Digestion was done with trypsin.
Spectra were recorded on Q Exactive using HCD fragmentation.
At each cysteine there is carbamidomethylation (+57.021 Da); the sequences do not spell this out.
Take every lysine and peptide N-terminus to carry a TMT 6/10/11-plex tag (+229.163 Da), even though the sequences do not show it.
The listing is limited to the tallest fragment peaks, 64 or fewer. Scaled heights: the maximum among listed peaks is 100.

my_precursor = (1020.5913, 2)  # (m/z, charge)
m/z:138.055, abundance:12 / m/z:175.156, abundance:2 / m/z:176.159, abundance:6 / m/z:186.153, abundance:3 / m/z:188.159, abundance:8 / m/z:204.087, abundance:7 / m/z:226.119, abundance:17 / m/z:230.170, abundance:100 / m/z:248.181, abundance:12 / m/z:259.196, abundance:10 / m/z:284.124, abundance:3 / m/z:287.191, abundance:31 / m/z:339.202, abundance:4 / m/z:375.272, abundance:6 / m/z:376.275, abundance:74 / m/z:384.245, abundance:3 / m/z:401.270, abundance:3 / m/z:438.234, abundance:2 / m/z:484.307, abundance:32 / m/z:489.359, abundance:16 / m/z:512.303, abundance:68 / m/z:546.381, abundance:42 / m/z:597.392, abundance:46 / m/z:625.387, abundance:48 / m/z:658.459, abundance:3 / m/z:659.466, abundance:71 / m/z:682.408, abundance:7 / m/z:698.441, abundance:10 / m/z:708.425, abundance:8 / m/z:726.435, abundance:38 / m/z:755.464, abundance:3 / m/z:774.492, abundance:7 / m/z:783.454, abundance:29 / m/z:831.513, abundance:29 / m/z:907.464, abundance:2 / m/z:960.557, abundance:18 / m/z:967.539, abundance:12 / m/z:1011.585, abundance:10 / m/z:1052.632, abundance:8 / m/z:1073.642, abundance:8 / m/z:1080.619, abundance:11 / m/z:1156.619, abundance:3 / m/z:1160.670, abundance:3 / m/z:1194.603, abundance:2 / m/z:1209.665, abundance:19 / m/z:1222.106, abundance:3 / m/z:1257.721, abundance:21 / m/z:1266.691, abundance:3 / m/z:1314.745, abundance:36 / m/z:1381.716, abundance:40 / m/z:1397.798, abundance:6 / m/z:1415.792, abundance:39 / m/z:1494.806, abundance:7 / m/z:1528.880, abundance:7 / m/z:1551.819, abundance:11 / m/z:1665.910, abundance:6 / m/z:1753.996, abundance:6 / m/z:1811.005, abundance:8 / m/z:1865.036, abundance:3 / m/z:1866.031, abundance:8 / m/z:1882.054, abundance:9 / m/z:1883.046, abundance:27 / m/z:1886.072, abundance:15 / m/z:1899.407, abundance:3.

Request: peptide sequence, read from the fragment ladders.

Converting the precursor at m/z 1020.5913 (2+) to neutral mass gives 2039.168 Da.

Here is the y series, read from the C-terminus and starting from water plus a proton (19.018):
y1 376.275: +357.257 = K(+229.16)
y2 489.359: +113.084 = L/I
y3 546.381: +57.022 = G
y4 659.466: +113.085 = L/I
y5 774.492: +115.026 = D
y6 831.513: +57.021 = G
y7 960.557: +129.044 = E
y8 1073.642: +113.085 = L/I
y9 1160.670: +87.028 = S
y10 1257.721: +97.051 = P
y11 1314.745: +57.024 = G
y12 1415.792: +101.047 = T
y13 1528.880: +113.088 = L/I
y15 1753.996: +225.116 = maybe P + Q; order not shown
MH+ - last y ion: 286.18 = G with the terminal +229.16

b series, read from the N-terminus, starting from a proton (1.007):
b1 287.191: +286.184 = G with the terminal +229.16
b2 384.245: +97.054 = P
b3 512.303: +128.058 = Q
b4 625.387: +113.084 = L/I
b5 726.435: +101.048 = T
b6 783.454: +57.019 = G
b8 967.539: +184.085 = maybe P + S; order not shown
b9 1080.619: +113.080 = L/I
b10 1209.665: +129.046 = E
b11 1266.691: +57.026 = G
b12 1381.716: +115.025 = D
b13 1494.806: +113.090 = L/I
b14 1551.819: +57.013 = G
Between the last b ion and the whole peptide (MH+ - H2O): 470.35 = maybe K(+229.16) + L/I; order not shown

So the match is GPQITGPSLEGDLGLK, and its mass works out to 2039.167 Da. The ladders do not distinguish L from I.

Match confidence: confident
Peaks accounted for: 226.119 -> PQ internal, 230.170 -> cleaved tag, 259.196 -> a(1), 287.191 -> b(1), 339.202 -> PQI internal, 376.275 -> y(1), 384.245 -> b(2), 484.307 -> a(3), 489.359 -> y(2), 512.303 -> b(3), 546.381 -> y(3), 597.392 -> a(4), 625.387 -> b(4), 659.466 -> y(4), 698.441 -> a(5), 708.425 -> b(5)-H2O, 726.435 -> b(5), 755.464 -> a(6), 774.492 -> y(5), 783.454 -> b(6), 831.513 -> y(6), 960.557 -> y(7), 967.539 -> b(8), 1011.585 -> precursor-H2O++, 1052.632 -> a(9), 1073.642 -> y(8), 1080.619 -> b(9), 1160.670 -> y(9), 1209.665 -> b(10), 1257.721 -> y(10), 1266.691 -> b(11), 1314.745 -> y(11), 1381.716 -> b(12), 1415.792 -> y(12), 1494.806 -> b(13), 1528.880 -> y(13), 1551.819 -> b(14), 1753.996 -> y(15)